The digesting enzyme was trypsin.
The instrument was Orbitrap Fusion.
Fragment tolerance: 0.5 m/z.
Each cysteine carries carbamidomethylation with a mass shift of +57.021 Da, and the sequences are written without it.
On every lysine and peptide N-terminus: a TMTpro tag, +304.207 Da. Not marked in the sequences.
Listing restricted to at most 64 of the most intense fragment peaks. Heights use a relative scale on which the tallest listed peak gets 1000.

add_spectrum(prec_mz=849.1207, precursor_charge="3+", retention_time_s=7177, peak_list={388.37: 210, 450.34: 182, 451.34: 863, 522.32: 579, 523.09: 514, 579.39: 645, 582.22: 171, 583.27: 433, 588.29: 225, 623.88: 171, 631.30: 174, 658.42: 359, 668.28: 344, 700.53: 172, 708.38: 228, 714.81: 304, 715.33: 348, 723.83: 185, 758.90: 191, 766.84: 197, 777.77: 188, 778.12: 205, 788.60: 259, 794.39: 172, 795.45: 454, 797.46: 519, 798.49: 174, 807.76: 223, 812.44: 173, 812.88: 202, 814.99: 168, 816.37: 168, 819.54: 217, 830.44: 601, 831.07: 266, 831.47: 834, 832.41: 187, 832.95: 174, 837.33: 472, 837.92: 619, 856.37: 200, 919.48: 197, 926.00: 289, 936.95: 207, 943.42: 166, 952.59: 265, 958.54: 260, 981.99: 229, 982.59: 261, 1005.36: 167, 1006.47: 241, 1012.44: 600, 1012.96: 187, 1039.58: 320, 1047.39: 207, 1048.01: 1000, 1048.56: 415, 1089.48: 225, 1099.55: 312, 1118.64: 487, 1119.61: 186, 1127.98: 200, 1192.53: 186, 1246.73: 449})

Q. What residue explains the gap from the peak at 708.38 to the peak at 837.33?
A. Observed 128.95, residue mass 129.04, matched to glutamate (E).

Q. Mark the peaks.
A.
* 451.34 = y1
* 522.32 = y2
* 579.39 = y3
* 708.38 = y4
* 837.33 = y5
* 952.59 = y6
* 1099.55 = y7
* 631.30 = b3
* 1118.64 = b7
* 1246.73 = b9
* 623.88 = b9^2
* 723.83 = b11^2
* 797.46 = b12^2
* 919.48 = b14^2
* 1012.44 = b16^2
* 1048.01 = b17^2
* 658.42 = b10-18^2
* 788.60 = b12-18^2
* 714.81 = y11^2 or b11-18^2
* 1119.61 = b7 iso1

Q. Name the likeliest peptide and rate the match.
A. VLNNMEIGASLFDEEGAK
Match probability: 0.99
Runners-up: none